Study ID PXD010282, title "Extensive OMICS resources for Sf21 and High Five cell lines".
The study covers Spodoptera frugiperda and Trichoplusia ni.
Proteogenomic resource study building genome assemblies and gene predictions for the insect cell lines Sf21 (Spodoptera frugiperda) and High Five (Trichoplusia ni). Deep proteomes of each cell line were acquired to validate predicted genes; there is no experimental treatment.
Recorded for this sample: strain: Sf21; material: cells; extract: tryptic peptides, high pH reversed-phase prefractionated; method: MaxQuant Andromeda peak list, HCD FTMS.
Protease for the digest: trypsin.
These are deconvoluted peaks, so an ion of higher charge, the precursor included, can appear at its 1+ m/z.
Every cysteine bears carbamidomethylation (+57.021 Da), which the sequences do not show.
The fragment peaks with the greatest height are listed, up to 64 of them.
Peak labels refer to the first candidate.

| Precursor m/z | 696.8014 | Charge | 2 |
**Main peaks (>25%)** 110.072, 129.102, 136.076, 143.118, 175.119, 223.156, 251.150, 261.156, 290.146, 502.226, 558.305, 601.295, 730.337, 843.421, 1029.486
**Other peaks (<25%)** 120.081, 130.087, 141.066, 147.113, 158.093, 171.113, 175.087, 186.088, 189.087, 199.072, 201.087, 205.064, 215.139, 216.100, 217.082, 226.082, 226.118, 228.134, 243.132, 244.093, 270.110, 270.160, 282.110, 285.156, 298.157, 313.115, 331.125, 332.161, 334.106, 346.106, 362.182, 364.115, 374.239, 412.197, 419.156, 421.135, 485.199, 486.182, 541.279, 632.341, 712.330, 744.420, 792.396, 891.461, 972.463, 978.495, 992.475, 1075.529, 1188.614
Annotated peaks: {"y1": 175.119, "y2": 290.146, "y4": 502.226, "y5": 601.295, "y6": 730.337, "y7": 843.421, "y8": 972.463, "y9": 1029.486, "b2": 217.082, "b3": 364.115, "b4": 421.135, "y1-NH3": 158.093, "y4-NH3": 485.199, "y6-H2O": 712.330, "b2-H2O": 199.072, "b3-H2O": 346.106, "b5-CH4SO": 486.182, "a2": 189.087, "internal M(ox)G": 205.064, "internal EL-CO": 215.139, "internal EL": 243.132, "internal M(ox)GE": 334.106}
Putative peptide: DTM(ox)GELEVPDDR
Match confidence: confident, 99%
Alternative assignments: -
Mods: oxidation on M3
Calculated monoisotopic mass: 1391.5875 Da
Mass error: +0.6 ppm
Intensity explained: 46%
Backbone bonds with an ion: 9 of 11
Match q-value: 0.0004
Neutral mass: 1391.588 Da
Order taken from the database: D1-T2, P9-D10